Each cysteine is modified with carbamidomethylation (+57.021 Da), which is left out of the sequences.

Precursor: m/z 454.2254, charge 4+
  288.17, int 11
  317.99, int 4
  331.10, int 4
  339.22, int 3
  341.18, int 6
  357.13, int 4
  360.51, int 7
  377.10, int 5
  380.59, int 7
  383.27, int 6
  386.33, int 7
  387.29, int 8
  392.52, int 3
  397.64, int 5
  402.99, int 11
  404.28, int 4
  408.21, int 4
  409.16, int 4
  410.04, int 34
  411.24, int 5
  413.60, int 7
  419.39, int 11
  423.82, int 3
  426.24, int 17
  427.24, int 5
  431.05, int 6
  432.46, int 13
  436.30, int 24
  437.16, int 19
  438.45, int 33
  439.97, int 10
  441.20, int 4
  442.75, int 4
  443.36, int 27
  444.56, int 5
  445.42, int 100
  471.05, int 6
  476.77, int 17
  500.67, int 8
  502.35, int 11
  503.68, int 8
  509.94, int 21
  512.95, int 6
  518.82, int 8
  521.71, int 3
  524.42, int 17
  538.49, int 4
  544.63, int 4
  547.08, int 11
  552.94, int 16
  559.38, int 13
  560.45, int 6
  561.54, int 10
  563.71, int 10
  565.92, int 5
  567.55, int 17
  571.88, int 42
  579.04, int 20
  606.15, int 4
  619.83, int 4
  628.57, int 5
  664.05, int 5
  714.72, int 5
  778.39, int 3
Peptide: EDTGFVKAMEFGDVLR
Chance of being right: 90%
Calculated mass: 1812.8716 Da
Error: +0.5 ppm
Share of listed intensity explained: 8%
Cleavages seen: 5 of 15
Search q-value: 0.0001
Measured neutral mass: 1812.872 Da
Order taken from the database: E1-G4, F5-F11, L15-R16
Fragment ions: 288.17 (y2); 387.29 (y3); 402.99 (b4); 502.35 (y4); 559.38 (y5)

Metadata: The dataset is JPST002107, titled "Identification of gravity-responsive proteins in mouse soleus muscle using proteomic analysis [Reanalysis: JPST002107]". The biological source of the sample is Mus musculus. Recorded for this sample: strain: C57BL/6J; material: soleus muscle; treatment: hindlimb unloading. The protease here was trypsin. The measurements were made on LTQ Orbitrap Elite. Fragment tolerance: 0.5 m/z.